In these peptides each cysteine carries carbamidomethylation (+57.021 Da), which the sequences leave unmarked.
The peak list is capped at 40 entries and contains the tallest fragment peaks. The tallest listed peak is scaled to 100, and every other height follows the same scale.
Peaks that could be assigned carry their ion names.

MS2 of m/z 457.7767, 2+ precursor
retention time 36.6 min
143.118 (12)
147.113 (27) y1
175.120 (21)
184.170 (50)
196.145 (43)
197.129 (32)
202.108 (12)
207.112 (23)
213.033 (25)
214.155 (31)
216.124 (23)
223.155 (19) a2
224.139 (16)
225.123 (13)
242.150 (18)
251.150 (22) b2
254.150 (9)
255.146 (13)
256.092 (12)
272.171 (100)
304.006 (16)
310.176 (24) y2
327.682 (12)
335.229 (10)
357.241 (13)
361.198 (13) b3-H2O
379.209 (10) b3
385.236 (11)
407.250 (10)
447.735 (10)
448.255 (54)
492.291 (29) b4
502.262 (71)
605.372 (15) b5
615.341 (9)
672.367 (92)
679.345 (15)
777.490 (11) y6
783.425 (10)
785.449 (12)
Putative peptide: HLQIIYK (99%)
Modified residues: none; Formula: C44H71N11O10; Monoisotopic mass: 913.5385 Da; Mass error: +0.3 ppm; Intensity explained: 17%; Backbone bonds with an ion: 6 of 6; Species: Danio rerio; Residues the ladder does not order: none

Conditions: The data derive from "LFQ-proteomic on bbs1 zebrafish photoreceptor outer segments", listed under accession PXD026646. Sample origin: Danio rerio. Conditions of this sample: material: photoreceptor outer segments (retina); genotype: bbs1 knockout; time: adult, 5 months; extract: sucrose gradient enriched outer segments. enzyme=trypsin. Setup: Q Exactive HF, HCD.